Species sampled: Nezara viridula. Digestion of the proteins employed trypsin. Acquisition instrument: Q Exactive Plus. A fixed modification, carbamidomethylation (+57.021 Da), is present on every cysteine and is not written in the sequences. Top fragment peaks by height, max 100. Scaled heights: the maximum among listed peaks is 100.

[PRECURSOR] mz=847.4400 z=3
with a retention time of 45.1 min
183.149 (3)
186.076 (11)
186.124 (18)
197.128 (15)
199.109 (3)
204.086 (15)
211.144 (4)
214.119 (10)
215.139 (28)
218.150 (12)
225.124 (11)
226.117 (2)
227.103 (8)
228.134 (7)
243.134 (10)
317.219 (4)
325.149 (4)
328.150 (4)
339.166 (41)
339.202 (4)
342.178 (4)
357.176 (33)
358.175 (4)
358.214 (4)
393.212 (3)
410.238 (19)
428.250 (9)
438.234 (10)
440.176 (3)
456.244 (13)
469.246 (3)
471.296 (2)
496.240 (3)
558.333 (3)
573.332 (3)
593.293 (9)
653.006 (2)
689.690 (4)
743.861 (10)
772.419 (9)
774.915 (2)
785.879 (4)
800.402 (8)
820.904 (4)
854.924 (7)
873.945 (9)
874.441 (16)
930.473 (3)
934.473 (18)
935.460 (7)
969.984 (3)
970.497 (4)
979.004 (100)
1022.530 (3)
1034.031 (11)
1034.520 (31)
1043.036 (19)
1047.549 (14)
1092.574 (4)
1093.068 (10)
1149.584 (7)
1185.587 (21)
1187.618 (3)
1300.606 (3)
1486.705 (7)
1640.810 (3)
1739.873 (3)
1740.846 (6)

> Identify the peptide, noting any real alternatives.
1) EINVQPLFISVDPERDDANAVAK (confidence 99%)

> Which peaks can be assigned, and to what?
- y(18)^2, 979.004
- b(3)-H2O, 339.166
- b(3), 357.176
- y(19)-NH3^2, 1034.520
- a(2), 215.139
- y(11), 1185.587
- y(19)^2, 1043.036
- int. NV-CO, 186.124
- y(16)^2 isotope, 874.441
- b(4), 456.244
- y(2), 218.150
- b(2)-H2O, 225.124
- y(19)-H2O^2, 1034.031
- b(4)-H2O, 438.234
- int. NV, 214.119
- y(20)^2 isotope, 1093.068
- y(14)^2, 743.861
- b(2), 243.134
- y(11)^2, 593.293
- y(16)^2, 873.945
- a(4), 428.250
- y(15)^2, 800.402
- int. PE, 227.103
- y(21)^2, 1149.584
- y(14), 1486.705
- int. IN, 228.134
- y(18)-NH3^2, 970.497
- int. PL, 211.144
- y(3), 317.219
- int. PLF, 358.214
- y(20)^2, 1092.574
- int. NVQ, 342.178
- int. QPL, 339.202
- y(12), 1300.606
- y(18)-H2O^2, 969.984
- y(6), 573.332
- y(17)^2, 930.473
- int. PE-CO, 199.109
- int. PL-CO, 183.149
- int. PLFI, 471.296
- int. QP, 226.117

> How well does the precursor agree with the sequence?
m/z calculated: 847.4379. Resulting error: +2.5 ppm.